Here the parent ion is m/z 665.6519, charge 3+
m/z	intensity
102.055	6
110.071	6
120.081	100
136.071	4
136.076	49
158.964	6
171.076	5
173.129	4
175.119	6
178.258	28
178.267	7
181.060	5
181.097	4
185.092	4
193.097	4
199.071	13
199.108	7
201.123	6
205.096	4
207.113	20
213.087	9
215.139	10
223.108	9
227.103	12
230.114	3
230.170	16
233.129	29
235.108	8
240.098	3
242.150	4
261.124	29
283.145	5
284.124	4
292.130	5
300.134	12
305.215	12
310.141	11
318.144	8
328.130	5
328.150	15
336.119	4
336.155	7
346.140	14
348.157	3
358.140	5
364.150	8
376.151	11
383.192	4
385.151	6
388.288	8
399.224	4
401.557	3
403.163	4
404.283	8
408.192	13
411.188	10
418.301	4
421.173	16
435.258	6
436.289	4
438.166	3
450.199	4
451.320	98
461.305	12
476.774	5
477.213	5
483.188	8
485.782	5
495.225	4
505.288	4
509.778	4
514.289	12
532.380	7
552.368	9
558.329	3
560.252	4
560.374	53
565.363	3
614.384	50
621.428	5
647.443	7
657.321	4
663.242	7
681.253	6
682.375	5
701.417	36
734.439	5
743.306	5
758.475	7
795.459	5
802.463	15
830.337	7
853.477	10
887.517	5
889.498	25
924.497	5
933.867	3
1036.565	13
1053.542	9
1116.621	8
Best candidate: (ac)-SSFGYDPYFSTSYK(tmtpro) (prob. 99%)
PTMs: acetylation on the N-terminus and a TMTpro tag on K14
Calculated monoisotopic mass: 1993.9270 Da
Mass error: +3.4 ppm
Matched intensity: 56%
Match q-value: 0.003
Source protein: Neurofilament light polypeptide (Nefl, P08551)
Position in protein: 2-15
Taxon: Mus musculus
Assignments: 102.055 a1, 120.081 imm(F), 136.076 imm(Y), 185.092 DP-CO internal, 199.071 b2-H2O, 205.096 FG internal, 207.113 SF-CO internal, 213.087 DP internal, 233.129 PY-CO internal, 235.108 SF internal, 261.124 PY internal, 292.130 SFG internal, 305.215 whole tag, 336.119 GYD internal, 336.155 a3, 346.140 b3-H2O, 364.150 b3, 376.151 YDP internal, 403.163 b4-H2O, 408.192 PYF internal, 421.173 b4, 451.320 y1, 483.188 FGYD internal, 495.225 PYFS internal, 509.778 y6-H2O++, 614.384 y2, 681.253 b6-H2O, 701.417 y3, 802.463 y4, 889.498 y5, 1036.565 y6

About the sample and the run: Taxon: Mus musculus. Experimental condition: material: heart. Digestion was done with trypsin. Which instrument and fragmentation? Orbitrap Fusion Lumos and HCD.